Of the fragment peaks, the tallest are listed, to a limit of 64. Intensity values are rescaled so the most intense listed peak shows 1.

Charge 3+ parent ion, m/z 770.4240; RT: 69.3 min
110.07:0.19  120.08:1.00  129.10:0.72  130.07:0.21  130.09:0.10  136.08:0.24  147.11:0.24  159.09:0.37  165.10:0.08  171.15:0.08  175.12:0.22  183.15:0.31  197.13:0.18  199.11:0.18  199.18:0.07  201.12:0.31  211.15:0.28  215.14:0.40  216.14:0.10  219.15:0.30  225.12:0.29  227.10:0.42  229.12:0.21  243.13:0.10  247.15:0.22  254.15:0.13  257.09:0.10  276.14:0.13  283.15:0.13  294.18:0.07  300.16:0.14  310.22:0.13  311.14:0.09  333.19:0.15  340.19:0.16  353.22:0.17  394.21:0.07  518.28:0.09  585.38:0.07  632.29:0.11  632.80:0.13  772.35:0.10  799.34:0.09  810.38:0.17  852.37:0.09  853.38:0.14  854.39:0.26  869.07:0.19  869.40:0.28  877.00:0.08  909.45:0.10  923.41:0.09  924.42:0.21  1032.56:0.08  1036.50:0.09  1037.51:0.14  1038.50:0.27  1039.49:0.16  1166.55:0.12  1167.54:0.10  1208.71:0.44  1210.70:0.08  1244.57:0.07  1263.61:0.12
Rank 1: FVFYLDTSKPENGLLVLTPR
Probability: 90%
Modified residues: none
Formula: C109H169N25O30
Matched intensity: 22%
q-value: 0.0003
What each peak is: 120.08 [imm F], 136.08 [imm Y], 175.12 [y1+], 219.15 [a2+], 247.15 [b2+], 394.21 [b3+], 585.38 [y5+], 877.00 [y16++], 1208.71 [y11+]
Probable second peptide in the scan: DIFQEVYEANWK, 2+, precursor 771.37. Ions: 147.11 [y1+], 229.12 [b2+], 333.19 [y2+], 518.28 [y4+], 810.38 [y6+], 909.45 [y7+], 1038.50 [y8+], 1166.55 [y9+]

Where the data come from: The proteins had been digested by trypsin. Fragmentation | HCD.